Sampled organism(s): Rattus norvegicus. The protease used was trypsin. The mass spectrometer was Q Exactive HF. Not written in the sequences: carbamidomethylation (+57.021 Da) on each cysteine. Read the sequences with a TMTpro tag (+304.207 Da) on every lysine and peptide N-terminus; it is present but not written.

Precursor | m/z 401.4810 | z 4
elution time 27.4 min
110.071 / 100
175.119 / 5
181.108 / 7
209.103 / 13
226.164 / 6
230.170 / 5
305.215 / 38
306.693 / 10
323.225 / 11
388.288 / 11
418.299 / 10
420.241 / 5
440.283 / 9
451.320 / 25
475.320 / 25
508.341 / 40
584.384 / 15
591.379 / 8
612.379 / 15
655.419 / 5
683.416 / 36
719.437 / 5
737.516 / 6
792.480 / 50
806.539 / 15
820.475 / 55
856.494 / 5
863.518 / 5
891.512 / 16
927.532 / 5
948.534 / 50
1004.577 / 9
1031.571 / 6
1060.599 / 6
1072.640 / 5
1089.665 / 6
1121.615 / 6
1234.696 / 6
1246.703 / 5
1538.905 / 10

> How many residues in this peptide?
Its length is 10 residues.

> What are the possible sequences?
LGHAHAGM[Oxidation]GK, probability 0.90; else IGHAHSGMGK, probability 0.10
Different peptides fit this precursor.

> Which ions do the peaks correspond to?
110.071: imm H
820.475: b5
948.534: b7
792.480: a5
508.341: y2
305.215: whole tag
683.416: b4
451.320: y1
475.320: b2
891.512: b6
584.384: a3
612.379: b3
209.103: int(HA)
418.299: b1
306.693: b3(2+)
591.379: y3-CH4SO
181.108: int(HA-CO)
1121.615: y9-CH4SO
1031.571: b8-CH4SO
226.164: y1(2+)
863.518: a6
719.437: y5-CH4SO
655.419: a4
927.532: y7-CH4SO
856.494: y6-CH4SO